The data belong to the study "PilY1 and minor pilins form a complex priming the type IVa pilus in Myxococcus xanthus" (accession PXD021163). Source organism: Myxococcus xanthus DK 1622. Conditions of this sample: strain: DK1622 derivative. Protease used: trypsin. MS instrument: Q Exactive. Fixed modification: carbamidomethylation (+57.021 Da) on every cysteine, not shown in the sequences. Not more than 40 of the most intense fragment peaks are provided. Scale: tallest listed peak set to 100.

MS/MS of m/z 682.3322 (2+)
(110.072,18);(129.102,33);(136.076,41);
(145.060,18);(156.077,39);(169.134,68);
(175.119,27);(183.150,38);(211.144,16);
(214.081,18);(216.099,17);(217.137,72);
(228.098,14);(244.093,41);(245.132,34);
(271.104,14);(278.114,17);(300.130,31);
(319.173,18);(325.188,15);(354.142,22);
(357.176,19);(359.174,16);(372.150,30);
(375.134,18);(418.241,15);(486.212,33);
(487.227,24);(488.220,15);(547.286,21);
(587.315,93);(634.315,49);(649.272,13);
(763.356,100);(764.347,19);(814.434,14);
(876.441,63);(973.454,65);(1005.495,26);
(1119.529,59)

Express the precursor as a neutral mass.
1362.650 Da. Working: subtract the proton mass 1.00728 from the m/z, then multiply by 2.

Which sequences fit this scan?
LMNEIESEVSGR
How sure: confident

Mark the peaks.
y1 = 175.119 | a2 = 217.137 | b2 = 245.132 | y3 = 319.173 | int(NEI) = 357.176 | b3 = 359.174 | int(MNE) = 375.134 | y4 = 418.241 | b4 = 488.220 | y5 = 547.286 | y6 = 634.315 | y7 = 763.356 | y8 = 876.441 | y9 = 1005.495 | y10 = 1119.529

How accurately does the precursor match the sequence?
The error is +3.6 ppm, given a calculated m/z of 682.3297.